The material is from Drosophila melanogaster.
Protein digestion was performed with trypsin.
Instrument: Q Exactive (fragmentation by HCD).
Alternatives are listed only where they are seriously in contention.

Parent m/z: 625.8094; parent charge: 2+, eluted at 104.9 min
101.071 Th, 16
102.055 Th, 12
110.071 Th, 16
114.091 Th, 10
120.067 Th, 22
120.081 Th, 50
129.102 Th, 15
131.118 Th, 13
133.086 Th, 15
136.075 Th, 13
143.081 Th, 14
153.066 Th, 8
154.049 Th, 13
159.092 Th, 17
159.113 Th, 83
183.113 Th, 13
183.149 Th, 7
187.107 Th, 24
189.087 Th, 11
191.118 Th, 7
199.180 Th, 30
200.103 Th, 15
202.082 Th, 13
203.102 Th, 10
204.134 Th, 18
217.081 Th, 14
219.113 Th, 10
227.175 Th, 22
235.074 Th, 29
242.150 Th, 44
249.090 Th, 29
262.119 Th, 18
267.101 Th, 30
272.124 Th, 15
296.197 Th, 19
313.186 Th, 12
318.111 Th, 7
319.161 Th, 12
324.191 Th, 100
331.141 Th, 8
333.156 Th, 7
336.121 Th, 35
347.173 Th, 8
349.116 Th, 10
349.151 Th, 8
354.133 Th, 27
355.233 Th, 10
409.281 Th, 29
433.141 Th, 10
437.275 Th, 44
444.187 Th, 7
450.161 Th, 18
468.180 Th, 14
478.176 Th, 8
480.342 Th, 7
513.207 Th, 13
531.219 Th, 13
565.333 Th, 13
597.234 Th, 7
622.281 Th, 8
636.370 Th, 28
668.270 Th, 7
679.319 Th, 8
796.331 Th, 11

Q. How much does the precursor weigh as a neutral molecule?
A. The m/z less the proton mass (1.00728), all multiplied by 2, is 1249.604 Da.

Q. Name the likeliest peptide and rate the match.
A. [Gln->pyro-Glu]-QVLLQAFNSM[Oxidation]T (confidence 99%)

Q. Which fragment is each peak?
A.
b3 324.191
immonium F 120.081
b4 437.275
int(LQ) 242.150
y3-H2O 336.121
y2 267.101
int(LL-CO) 199.180
y2-H2O 249.090
int(SM[Oxidation]) 235.074
a4 409.281
b6 636.370
y3 354.133
y1 120.067
int(LL) 227.175
a3 296.197
int(FN) 262.119
y4-H2O 450.161
immonium Q 101.071
int(QA) 200.103
y4 468.180
b5 565.333
a2 183.113
int(NS) 202.082
int(LQA) 313.186
y1-H2O 102.055
y7-H2O 796.331
int(AF) 219.113
int(NSM[Oxidation]) 349.116
y2-CH4SO 203.102
int(LLQ) 355.233
int(FNS-H2O) 331.141
int(QAF) 347.173
int(FNS) 349.151
y6-CH4SO 622.281
y6-H2O 668.270
int(AF-CO) 191.118
int(AFN) 333.156
y5-H2O 597.234

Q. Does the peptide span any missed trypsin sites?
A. None.